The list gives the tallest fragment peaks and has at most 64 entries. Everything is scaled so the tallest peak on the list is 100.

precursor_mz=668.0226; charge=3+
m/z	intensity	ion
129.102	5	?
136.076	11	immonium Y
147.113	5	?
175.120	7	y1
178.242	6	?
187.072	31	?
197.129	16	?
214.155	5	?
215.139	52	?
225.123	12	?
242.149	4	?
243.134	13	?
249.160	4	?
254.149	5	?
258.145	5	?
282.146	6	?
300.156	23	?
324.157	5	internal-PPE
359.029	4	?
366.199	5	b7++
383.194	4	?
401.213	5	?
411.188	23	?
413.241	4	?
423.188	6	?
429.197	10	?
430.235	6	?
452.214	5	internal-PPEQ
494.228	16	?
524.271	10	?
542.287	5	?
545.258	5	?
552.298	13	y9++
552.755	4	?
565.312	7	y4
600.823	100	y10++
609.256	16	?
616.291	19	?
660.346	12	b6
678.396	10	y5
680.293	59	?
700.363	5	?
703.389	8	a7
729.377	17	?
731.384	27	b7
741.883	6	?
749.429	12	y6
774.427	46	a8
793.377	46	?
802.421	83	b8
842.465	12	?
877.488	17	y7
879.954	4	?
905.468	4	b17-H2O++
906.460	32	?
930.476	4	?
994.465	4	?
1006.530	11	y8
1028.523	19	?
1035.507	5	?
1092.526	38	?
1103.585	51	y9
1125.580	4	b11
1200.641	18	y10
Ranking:
  RPSFTAAAPPEQALNLYR - 0.99
Calculated mass: 2001.0432 Da
Bonds covered: 10 of 17
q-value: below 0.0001
Organism: Moorella thermoacetica
Observed mass: 2001.046 Da
Stretches of unproven order: R1-A6, N15-Y17
Looks chimeric with: EIGELIADAM(+15.99)EK [z=2] - y1 at 147.113 | b2 at 243.134 | b3 at 300.156 | y3 at 423.188 | b4 at 429.197 | y4 at 494.228 | b5 at 542.287 | y5 at 609.256 | y6 at 680.293 | y7 at 793.377 | y8 at 906.460 | y9 at 1035.507 | y10 at 1092.526

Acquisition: The biological source of the sample is Moorella thermoacetica ATCC 39073. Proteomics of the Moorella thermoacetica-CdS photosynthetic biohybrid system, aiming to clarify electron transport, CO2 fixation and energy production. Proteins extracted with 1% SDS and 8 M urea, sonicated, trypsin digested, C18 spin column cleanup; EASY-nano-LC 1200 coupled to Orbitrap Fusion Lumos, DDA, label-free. Conditions of this sample: strain: ATCC 39073. Digestion: trypsin. The measurements used Orbitrap Fusion Lumos as the mass spectrometer and HCD for fragmentation.